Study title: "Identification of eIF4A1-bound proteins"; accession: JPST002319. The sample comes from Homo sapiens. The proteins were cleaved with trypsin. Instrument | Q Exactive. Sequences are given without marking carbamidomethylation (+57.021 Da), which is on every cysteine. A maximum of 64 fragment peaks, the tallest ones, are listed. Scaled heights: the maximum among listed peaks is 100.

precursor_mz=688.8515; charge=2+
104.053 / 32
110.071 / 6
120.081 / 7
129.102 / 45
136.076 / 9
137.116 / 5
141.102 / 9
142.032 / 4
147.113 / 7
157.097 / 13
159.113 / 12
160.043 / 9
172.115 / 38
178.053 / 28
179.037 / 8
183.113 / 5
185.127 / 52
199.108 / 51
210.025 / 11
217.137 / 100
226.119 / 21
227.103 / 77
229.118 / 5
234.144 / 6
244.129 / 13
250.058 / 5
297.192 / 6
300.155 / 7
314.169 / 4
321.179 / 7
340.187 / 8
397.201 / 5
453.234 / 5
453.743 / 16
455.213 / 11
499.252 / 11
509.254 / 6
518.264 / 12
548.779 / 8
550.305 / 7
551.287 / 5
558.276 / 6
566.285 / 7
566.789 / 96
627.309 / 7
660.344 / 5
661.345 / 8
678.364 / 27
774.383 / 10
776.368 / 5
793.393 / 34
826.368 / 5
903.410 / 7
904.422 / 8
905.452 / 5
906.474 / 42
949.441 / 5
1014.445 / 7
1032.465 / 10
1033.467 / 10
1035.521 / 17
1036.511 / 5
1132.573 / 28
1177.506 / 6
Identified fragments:
| m/z | ion |
|---|---|
| 104.053 | immonium M |
| 185.127 | y1 |
| 199.108 | internal PE-CO |
| 217.137 | a2 |
| 227.103 | internal PE |
| 229.118 | internal ID |
| 300.155 | y2 |
| 340.187 | internal LPE |
| 397.201 | y6++ |
| 453.743 | y7++ |
| 455.213 | internal PEID |
| 509.254 | y8-H2O++ |
| 518.264 | y8++ |
| 550.305 | y4 |
| 558.276 | y9-NH3++ |
| 566.789 | y9++ |
| 661.345 | y5-NH3 |
| 678.364 | y5 |
| 776.368 | y6-NH3 |
| 793.393 | y6 |
| 906.474 | y7 |
| 1035.521 | y8 |
| 1132.573 | y9 |
Sequence: MLPEIDQNK(+8)DR(+10) (99%)
Elemental formula: C44[13C]12H95N11[15N]6O20S; Monoisotopic mass: 1375.6885 Da; Precursor mass error: -0.0 ppm; Intensity explained: 62%; Bonds covered: 8 of 10; From protein: Eukaryotic translation initiation factor 4 gamma 2 (EIF4G2, P78344); Stretches of unproven order: M1-L2, N8-K9